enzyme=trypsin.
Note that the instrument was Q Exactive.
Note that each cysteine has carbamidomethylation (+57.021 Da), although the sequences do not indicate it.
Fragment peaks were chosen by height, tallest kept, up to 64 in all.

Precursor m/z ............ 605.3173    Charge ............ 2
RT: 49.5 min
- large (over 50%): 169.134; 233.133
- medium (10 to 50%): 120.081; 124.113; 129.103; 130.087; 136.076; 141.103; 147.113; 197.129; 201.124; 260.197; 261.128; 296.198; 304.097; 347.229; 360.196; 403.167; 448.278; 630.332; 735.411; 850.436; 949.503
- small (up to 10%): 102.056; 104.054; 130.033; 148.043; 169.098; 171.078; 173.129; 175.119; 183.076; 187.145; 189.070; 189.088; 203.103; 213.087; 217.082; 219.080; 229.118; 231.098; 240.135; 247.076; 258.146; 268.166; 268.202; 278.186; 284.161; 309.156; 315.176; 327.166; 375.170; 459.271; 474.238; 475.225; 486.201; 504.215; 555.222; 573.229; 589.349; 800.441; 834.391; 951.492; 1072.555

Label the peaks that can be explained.
  147.113 y1
  260.197 y2
  347.229 y3
  448.278 y4
  735.411 y7
  850.436 y8
  949.503 y9
  261.128 b2
  360.196 b3
  475.225 b4
  129.103 y1-H2O
  130.087 y1-NH3
  197.129 b2-CH4SO
  296.198 b3-CH4SO
  233.133 a2
  171.078 internal-TS-H2O
  173.129 internal-VT-CO
  189.070 internal-MG
  189.088 internal-TS
  201.124 internal-VT
  219.080 internal-DM-CO
  240.135 internal-GVT-H2O
  247.076 internal-DM
  258.146 internal-GVT
  304.097 internal-DMG
  403.167 internal-VDMG
  104.054 imm M

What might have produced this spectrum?
M[Oxidation]LVDMGVTSLK
Reliability: very strong
Other candidates: none close

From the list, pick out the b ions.
b2, b3 and b4.

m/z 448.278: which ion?
The signal at m/z 448.278 corresponds to y4, namely the last 4 residues (TSLK), charge 1+.

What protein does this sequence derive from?
Periplasmic binding protein domain-containing protein (HMPREF9195_00529, A0AA87NTS4, Treponema medium), residues 146 to 156.